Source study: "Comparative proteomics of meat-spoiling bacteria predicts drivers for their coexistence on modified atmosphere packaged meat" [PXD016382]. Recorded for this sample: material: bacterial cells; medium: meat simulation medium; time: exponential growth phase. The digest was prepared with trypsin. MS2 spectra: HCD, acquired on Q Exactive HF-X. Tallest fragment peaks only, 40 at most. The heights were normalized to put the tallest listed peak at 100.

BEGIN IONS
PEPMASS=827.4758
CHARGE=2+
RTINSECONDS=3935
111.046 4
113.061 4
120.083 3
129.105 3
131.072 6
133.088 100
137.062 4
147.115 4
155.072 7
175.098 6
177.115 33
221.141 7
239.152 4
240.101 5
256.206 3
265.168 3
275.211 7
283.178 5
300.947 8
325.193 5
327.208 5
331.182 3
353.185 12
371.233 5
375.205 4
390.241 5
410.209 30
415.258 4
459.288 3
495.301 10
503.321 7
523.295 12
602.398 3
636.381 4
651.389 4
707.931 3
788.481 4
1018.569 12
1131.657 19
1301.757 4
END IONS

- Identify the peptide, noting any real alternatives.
  * (-17.03)-QQLGILTEWVLDKK (confident, 99%)

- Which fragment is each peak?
  129.105 [y1-H2O]; 147.115 [y1]; 240.101 [b2]; 275.211 [y2]; 325.193 [a3]; 353.185 [b3]; 390.241 [y3]; 410.209 [b4]; 495.301 [a5]; 503.321 [y4]; 523.295 [b5]; 602.398 [y5]; 636.381 [b6]; 651.389 [y11++]; 707.931 [y12++]; 788.481 [y6]; 1018.569 [y8]; 1131.657 [y9]; 1301.757 [y11]

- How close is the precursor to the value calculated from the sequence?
  Calc. m/z 827.4642, error +14.1 ppm.

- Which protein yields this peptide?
  DUF402 family protein (BTBSAS_260002, A0A1D2KWV4, Brochothrix thermosphacta), residues 143 to 156.

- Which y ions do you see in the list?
  y1, y2, y3, y4, y5, y6, y8, y9, y11 and y12.